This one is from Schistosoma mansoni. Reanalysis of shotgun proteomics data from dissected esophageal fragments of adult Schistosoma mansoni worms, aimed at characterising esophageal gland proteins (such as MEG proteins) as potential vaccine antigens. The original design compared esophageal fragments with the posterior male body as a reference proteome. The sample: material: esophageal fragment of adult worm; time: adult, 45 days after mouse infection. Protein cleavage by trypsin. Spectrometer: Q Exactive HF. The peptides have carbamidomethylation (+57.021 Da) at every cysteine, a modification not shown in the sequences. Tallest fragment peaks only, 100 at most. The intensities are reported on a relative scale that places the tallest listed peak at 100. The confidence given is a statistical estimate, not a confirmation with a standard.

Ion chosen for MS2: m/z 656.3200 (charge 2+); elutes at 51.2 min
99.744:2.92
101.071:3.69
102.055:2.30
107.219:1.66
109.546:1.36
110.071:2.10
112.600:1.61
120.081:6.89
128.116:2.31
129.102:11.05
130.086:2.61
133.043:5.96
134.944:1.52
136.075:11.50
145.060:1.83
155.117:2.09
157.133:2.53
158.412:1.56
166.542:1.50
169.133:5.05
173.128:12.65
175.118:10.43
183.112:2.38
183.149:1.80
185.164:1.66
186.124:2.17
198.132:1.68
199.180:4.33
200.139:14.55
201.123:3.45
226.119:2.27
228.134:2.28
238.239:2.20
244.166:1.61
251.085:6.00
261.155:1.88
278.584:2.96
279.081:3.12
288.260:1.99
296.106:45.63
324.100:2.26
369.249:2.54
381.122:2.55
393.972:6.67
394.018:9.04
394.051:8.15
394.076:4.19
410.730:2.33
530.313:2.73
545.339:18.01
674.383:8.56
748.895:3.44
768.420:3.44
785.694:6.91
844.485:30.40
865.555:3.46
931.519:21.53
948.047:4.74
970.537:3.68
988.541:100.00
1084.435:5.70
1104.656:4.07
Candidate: CYGSGLESGLLR
Est. probability: 0.99
Monoisotopic mass: 1310.6289 Da
Error: -2.6 ppm
Backbone bonds with an ion: 6 of 11
Neutral mass: 1310.625 Da
Stretches of unproven order: C1-Y2, G5-L6, S8-L11
Fragment matches:
m/z 102.06: immonium E
m/z 133.04: a1
m/z 136.08: immonium Y
m/z 145.06: int. GS
m/z 175.12: y1
m/z 296.11: a2
m/z 324.10: b2
m/z 381.12: b3
m/z 545.34: y5
m/z 674.38: y6
m/z 844.49: y8
m/z 931.52: y9
m/z 970.54: y10-H2O
m/z 988.54: y10